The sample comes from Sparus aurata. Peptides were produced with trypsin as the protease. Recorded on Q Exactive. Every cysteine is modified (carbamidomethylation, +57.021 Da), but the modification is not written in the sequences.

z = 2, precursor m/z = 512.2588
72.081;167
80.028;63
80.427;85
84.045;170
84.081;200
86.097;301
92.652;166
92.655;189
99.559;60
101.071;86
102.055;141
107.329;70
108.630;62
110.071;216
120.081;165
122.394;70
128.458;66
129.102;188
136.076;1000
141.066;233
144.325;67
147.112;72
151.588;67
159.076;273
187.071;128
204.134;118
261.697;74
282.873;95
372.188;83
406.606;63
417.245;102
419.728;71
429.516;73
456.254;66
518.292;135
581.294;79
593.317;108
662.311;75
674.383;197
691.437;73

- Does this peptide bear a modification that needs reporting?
  No reportable modification.

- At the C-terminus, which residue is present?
  The residue is lysine (K).

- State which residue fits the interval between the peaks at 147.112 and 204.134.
  The distance between the peaks is 57.022, which fits the residue mass of glycine (G), 57.021.

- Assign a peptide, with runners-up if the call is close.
    GEYGVTNVGK - 0.99

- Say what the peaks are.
  * 72.08 = imm(V)
* 84.05 = imm(E-H2O)
* 84.08 = imm(K-NH3)
* 102.06 = imm(E)
* 129.10 = y1-H2O
* 136.08 = imm(Y)
* 147.11 = y1
* 159.08 = a2
* 187.07 = b2
* 204.13 = y2
* 372.19 = internal-GVTN
* 417.25 = y4
* 518.29 = y5
* 674.38 = y7

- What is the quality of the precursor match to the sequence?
  Theoretical m/z 512.2589; mass error -0.2 ppm.

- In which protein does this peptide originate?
  Vitellogenin domain-containing protein (apobb.1, A0A671W882), residues 249 to 258.

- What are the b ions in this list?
  b2.